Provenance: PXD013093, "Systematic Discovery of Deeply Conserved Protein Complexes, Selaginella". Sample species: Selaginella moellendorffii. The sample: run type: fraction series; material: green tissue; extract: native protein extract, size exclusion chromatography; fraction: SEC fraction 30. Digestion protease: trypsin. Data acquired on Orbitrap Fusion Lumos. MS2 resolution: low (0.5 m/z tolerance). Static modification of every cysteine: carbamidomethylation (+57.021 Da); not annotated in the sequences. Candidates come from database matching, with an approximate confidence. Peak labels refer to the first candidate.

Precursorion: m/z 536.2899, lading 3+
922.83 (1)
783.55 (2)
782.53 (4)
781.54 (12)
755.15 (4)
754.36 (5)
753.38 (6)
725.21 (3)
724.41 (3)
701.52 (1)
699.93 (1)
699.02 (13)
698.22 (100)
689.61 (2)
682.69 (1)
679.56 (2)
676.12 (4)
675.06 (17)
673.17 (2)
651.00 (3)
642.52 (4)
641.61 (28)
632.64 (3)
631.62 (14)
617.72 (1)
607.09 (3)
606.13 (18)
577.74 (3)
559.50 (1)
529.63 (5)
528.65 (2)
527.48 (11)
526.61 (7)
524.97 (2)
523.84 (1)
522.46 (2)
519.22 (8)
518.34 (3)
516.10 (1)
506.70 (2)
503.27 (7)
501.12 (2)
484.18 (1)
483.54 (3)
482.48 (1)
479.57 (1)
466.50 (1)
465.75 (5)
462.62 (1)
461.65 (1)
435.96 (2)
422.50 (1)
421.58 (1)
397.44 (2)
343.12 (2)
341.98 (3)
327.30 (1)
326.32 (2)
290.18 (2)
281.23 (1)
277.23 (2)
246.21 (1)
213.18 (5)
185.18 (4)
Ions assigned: 606.13 -> y11^2+, 641.61 -> y12^2+, 698.22 -> y13^2+, 213.18 -> b2, 397.44 -> b4, 185.18 -> a2
Suggested sequence: VLLAGGEHELDVAQR - 99%
Mods: none
Molecular formula: C69H115N21O23
Calculated mass: 1605.8475 Da
Share of listed intensity explained: 44%
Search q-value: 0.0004
Measured neutral mass: 1605.848 Da